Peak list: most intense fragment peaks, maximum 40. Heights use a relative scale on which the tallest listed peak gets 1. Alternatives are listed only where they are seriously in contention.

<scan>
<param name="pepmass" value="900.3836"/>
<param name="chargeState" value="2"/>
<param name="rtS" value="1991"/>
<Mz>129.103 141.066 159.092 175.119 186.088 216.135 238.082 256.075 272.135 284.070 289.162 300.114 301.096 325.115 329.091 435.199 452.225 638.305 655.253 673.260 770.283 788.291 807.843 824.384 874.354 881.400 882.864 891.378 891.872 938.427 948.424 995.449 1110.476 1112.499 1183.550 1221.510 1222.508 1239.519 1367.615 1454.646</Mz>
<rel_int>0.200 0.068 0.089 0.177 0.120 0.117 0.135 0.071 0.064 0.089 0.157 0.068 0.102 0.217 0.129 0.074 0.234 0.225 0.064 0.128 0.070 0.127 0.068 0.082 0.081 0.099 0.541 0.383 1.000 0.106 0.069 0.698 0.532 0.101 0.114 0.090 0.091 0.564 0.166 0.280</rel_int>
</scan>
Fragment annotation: y1 175.119, y2 289.162, y3 452.225, y4 638.305, y5 824.384, y6 881.400, y7 938.427, y8 995.449, y9 1110.476, y10 1239.519, y11 1367.615, y12 1454.646, y13(2+) 807.843, b1 186.088, y2-NH3 272.135, y3-NH3 435.199, y10-H2O 1221.510, b2-NH3 329.091, b5-NH3 673.260, b6-NH3 788.291, precursor-H2O(2+) 891.378, precursor-NH3(2+) 891.872, SK internal 216.135, Imm-W 159.092, y10-H2O isotope 1222.508
Best hit: [Carbamidomethyl]-QC[Carbamidomethyl]SKEDGGGWWYNR (confidence 0.65)
Observed mass: 1798.753 Da

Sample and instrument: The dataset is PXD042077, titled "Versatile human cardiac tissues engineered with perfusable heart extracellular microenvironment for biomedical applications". The sample was taken from Sus scrofa domesticus. Sample conditions: material: decellularized heart extracellular matrix hydrogel. Protein digestion was performed with trypsin. The instrument was Q Exactive HF, and the fragmentation method was HCD.